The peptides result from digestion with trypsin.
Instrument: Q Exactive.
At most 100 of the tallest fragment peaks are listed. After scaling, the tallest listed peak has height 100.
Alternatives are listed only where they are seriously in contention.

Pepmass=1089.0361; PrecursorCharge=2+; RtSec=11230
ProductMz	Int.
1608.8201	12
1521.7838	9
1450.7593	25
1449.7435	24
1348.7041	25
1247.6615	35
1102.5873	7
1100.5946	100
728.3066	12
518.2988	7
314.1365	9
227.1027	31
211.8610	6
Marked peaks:
- y4, 518.2988
- y10, 1100.5946
- y11, 1247.6615
- y12, 1348.7041
- y13, 1449.7435
- b7, 728.3066
- internal PE, 227.1027
- internal PES, 314.1365
- y13 13C, 1450.7593
Candidate sequences:
* DLDPESATTFPATLAELTER, probability 90%
Formula: C94H149N23O36
Calculated mass: 2176.0536 Da
Mass error: +1.9 ppm
Matched intensity: 89%
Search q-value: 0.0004
Order taken from the database: D1-A7, P11-E16, L17-R20